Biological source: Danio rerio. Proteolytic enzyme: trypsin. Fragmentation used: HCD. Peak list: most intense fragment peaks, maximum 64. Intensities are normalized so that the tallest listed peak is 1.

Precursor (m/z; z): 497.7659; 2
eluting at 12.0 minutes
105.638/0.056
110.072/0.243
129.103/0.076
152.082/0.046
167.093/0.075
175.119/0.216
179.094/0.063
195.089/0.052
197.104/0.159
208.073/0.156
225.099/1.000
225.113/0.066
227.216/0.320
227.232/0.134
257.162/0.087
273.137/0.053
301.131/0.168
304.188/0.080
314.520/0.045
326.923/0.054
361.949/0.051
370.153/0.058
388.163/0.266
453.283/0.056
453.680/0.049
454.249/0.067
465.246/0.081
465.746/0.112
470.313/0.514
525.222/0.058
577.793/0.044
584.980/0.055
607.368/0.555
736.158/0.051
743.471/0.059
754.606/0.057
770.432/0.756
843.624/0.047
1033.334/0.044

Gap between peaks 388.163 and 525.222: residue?
The residue mass of histidine (H) is 137.059, which matches the gap of 137.059.

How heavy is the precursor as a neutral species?
993.517 Da, from (m/z − 1.00728) × 2.

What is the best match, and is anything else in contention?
{"SHYHPVVR": 0.99}

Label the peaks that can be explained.
225.10 [b2] | 770.43 [y6] | 607.37 [y5] | 470.31 [y4] | 388.16 [b3] | 110.07 [immonium H] | 175.12 [y1] | 301.13 [internal HY] | 197.10 [a2] | 257.16 [y2-NH3] | 304.19 [y5^2] | 454.25 [y7^2] | 370.15 [b3-H2O] | 525.22 [b4] | 453.28 [y4-NH3] | 273.14 [internal HY-CO]

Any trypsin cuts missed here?
No missed sites.